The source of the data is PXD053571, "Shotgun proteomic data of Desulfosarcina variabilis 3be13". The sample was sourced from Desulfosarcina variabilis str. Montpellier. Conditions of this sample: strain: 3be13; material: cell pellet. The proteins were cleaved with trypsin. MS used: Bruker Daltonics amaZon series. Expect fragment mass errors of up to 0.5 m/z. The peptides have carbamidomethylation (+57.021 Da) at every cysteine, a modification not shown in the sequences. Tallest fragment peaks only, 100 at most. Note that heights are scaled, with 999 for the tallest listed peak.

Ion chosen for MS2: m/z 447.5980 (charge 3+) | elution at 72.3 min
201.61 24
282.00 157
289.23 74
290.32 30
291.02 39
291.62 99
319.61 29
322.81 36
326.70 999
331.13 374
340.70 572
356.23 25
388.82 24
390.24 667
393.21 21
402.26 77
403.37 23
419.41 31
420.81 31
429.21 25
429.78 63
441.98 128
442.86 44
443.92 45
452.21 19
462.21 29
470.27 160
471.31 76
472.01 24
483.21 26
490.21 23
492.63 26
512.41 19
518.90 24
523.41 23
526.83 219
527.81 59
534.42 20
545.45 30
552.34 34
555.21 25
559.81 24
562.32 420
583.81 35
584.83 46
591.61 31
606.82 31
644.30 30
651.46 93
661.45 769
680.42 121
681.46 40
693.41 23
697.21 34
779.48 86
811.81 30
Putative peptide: KAGINPVVCINR
Conf.: 0.99
Competing matches: none
Error: +24.4 ppm | Share of listed intensity explained: 65% | Bonds covered: 8 of 11 | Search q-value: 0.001
Ion assignments:
289.23 → y2
402.26 → y3
562.32 → y4
661.45 → y5
331.13 → y5++
429.21 → y7++
606.82 → y11++
291.62 → b6++
680.42 → b7
340.70 → b7++
779.48 → b8
390.24 → b8++
470.27 → b9++
526.83 → b10++
583.81 → b11++
644.30 → y5-NH3
282.00 → y4++ or b6-H2O++
441.98 → p-H2O+++
403.37 → y3 iso1
681.46 → b7 iso1